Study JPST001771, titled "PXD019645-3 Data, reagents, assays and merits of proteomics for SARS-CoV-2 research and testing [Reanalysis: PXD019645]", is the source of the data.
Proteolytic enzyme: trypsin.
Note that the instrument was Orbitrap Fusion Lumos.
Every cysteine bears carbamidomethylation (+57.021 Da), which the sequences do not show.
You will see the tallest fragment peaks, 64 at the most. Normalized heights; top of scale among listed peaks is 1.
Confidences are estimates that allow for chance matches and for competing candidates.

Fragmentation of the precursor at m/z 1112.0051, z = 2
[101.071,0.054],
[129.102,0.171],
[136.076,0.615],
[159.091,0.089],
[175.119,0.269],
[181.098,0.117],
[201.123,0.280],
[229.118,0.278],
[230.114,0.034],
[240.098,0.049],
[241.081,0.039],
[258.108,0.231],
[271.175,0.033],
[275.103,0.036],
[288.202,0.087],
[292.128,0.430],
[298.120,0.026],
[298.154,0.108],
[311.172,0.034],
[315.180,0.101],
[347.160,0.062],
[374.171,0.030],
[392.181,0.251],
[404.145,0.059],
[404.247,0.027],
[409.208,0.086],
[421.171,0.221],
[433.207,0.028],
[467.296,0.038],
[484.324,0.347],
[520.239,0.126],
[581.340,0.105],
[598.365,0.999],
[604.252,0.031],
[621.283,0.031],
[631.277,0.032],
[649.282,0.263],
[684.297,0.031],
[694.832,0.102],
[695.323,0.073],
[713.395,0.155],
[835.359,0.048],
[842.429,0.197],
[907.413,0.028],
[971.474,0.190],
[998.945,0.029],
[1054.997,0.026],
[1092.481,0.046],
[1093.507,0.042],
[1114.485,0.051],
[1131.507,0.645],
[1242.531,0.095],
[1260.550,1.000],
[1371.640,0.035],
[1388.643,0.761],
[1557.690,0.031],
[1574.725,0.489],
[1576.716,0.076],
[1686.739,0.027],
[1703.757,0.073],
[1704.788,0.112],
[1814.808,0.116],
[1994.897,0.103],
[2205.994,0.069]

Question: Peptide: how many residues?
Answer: It has 17 residues.

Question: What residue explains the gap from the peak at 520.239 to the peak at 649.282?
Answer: A residue mass of 129.043, that of glutamate (E), matches the observed gap of 129.043.

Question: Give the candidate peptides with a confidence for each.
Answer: DLYQEWKECEEDNPVIR
Estimated probability: 99%

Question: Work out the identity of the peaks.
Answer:
ion	m/z
Q immonium	101.07
Y immonium	136.08
W immonium	159.09
y1	175.12
a2	201.12
b2	229.12
int. QE-CO	230.11
int. QE-H2O	240.10
int. QE	258.11
y2-NH3	271.18
y2	288.20
int. YQ	292.13
int. NPV	311.17
int. WK	315.18
b3-H2O	374.17
b3	392.18
int. YQE	421.17
y4-NH3	467.30
y4	484.32
b4	520.24
y5-NH3	581.34
y5	598.37
int. WKEC	604.25
a5	621.28
b5-H2O	631.28
b5	649.28
y11^2	694.83
y6	713.40
b6	835.36
y7	842.43
y14-H2O^2	907.41
y8	971.47
y9-NH3	1114.49
y9	1131.51
y10-H2O	1242.53
y10	1260.55
y11	1388.64
y12-NH3	1557.69
y12	1574.73
y13-NH3	1686.74
y13	1703.76
y14-NH3	1814.81
y15	1994.90

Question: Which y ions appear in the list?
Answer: y1, y2, y4, y5, y6, y7, y8, y9, y10, y11, y12, y13 and y15.